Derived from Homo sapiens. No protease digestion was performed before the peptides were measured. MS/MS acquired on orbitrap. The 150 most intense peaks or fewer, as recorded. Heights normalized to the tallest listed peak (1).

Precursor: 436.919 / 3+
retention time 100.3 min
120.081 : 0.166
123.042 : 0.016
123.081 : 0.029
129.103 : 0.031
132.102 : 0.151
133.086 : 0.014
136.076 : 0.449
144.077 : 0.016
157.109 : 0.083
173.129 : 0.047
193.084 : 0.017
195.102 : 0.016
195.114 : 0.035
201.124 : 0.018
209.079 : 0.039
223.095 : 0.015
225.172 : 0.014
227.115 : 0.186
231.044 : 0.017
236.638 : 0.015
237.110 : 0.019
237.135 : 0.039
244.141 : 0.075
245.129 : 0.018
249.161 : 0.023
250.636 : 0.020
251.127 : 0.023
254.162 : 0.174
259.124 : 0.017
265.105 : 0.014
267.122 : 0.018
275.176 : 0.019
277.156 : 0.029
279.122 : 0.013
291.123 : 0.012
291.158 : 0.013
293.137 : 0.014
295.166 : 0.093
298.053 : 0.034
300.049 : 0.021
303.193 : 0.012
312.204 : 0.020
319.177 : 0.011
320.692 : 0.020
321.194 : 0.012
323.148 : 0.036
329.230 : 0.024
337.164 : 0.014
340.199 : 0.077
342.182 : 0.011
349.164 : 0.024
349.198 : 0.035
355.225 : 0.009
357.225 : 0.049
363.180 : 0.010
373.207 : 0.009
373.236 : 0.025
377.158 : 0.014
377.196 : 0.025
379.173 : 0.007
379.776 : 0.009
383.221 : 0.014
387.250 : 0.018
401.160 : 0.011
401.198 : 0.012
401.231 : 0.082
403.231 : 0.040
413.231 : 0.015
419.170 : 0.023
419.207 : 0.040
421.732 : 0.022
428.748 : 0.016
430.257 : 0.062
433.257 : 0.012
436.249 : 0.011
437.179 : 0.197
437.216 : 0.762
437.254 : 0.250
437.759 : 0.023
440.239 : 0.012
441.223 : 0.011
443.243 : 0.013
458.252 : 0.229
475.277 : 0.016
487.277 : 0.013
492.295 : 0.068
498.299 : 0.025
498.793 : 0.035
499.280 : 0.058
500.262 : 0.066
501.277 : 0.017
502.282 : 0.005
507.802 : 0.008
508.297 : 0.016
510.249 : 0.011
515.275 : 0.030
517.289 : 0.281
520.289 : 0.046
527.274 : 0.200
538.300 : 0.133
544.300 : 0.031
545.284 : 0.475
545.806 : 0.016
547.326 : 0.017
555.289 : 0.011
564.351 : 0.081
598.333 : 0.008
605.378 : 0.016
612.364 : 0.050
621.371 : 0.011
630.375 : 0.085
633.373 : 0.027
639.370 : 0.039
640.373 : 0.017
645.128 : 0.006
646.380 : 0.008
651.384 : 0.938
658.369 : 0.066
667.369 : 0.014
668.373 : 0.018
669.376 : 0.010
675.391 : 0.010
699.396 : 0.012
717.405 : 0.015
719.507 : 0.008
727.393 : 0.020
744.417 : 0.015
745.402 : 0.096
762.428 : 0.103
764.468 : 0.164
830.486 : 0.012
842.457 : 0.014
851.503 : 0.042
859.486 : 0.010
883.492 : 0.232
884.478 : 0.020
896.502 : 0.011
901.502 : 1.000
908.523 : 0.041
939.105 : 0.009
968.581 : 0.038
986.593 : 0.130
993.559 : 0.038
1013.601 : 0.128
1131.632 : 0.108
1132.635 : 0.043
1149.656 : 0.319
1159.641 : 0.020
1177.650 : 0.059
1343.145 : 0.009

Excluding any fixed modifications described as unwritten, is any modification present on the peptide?
No, none.

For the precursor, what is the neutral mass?
1307.735 Da = 3 × (m/z − 1.00728).

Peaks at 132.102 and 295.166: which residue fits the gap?
A residue mass of 163.063, that of tyrosine (Y), matches the observed gap of 163.064.

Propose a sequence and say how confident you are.
RPFGSISRIYL
Estimated probability: 0.99
Not ruled out: -

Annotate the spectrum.
imm(F)	120.081
y1	132.102
imm(Y)	136.076
internal SI-CO	173.129
internal SI	201.124
b2-NH3	237.135
internal SR	244.141
internal PF	245.129
b2	254.162
y2-H2O	277.156
y2	295.166
internal ISR	357.225
b7^2	373.207
a3	373.236
b3-H2O	383.221
b3	401.231
a4	430.257
internal RIY	433.257
b4-H2O	440.239
b4-NH3	441.223
b4	458.252
b9-H2O^2	498.793
b9-NH3^2	499.280
b9^2	507.802
a5	517.289
internal SRIY	520.289
b5-H2O	527.274
b5	545.284
y4-NH3	547.326
y4	564.351
a6	630.375
y5-H2O	633.373
y5	651.384
b6	658.369
a7	717.405
b7-H2O	727.393
b7	745.402
y6	764.468
y7	851.503
b8-H2O	883.492
b8-NH3	884.478
b8	901.502
y8	908.523
a10	1149.656
b10-H2O	1159.641
b10	1177.650

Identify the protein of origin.
Eukaryotic translation initiation factor 3 subunit G (EIF3G, O75821), residues 260 to 270.